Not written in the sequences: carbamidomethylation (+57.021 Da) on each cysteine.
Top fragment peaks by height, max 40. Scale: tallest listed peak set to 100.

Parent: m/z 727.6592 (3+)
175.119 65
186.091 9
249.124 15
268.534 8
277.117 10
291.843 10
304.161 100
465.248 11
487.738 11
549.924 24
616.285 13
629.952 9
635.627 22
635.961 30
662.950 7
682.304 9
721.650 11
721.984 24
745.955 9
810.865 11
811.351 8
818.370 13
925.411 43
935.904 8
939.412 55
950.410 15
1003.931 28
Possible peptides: {"FEQERMEQERQEQEER": 0.90}
Chemical formula: C87H137N29O35S; Explained intensity: 75%; Bond coverage: 7 of 15; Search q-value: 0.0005; Species: Rattus norvegicus; Observed mass: 2179.956 Da
Ion assignments:
175.119 65 y1
186.091 9 unknown
249.124 15 a2
268.534 8 unknown
277.117 10 b2
291.843 10 unknown
304.161 100 y2
465.248 11 unknown
487.738 11 y7 2+
549.924 24 unknown
616.285 13 y9 2+
629.952 9 unknown
635.627 22 y14 3+
635.961 30 y14 3+ M+1
662.950 7 unknown
682.304 9 b10 2+
721.650 11 prec-H2O 3+
721.984 24 prec-NH3 3+
745.955 9 unknown
810.865 11 b12 2+
811.351 8 unknown
818.370 13 y6
925.411 43 unknown
935.904 8 unknown
939.412 55 b14 2+
950.410 15 b7
1003.931 28 b15 2+

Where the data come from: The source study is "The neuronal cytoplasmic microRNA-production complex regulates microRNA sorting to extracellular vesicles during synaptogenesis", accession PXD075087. The material is from Rattus norvegicus. Conditions of this sample: material: primary embryonic neurons; time: 7 days in vitro; treatment: TRBP antibody immunoprecipitation. The digestion used trypsin. Instrument | Q Exactive Plus.